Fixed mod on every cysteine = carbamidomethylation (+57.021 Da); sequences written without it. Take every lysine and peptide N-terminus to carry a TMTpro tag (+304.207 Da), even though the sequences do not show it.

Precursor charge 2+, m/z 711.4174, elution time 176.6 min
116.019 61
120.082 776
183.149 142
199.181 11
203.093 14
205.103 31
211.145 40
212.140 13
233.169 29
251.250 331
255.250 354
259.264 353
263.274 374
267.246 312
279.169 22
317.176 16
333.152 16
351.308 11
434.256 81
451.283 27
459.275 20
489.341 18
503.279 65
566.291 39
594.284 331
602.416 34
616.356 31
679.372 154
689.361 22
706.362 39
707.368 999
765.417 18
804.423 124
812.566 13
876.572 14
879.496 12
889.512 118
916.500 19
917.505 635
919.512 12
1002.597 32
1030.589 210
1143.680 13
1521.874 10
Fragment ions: y2+ +FL 279.169, b1+ +E 434.256, b2+ +C 594.284, b3+ +L 707.368, b4+ +P 804.423, b5+ +L 917.505, b6+ +I 1030.589, b7+ +I 1143.680, b3-H2O+ 689.361, a2+ 566.291, a3+ 679.372, a5+ 889.512, a6+ 1002.597, int LP-CO 183.149, int LP 211.145, immonium F 120.082
Proposed peptides:
1. ECLPLIIFL | high, 90%
PTMs: only the fixed ones
Backbone bonds with an ion: 7 of 8
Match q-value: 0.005
Specificity: one end was not made by the enzyme
Residues whose order the peaks leave open: F8-L9

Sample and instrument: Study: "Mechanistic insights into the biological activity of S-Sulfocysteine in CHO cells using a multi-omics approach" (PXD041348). Species of origin: Cricetulus griseus. Sample details: run type: fraction series; strain: CHO-K1 GS; material: cells; extract: tryptic peptides, high pH reversed-phase fraction; fraction: fraction 4. The digesting enzyme was trypsin. Instrument for these spectra: timsTOF Pro.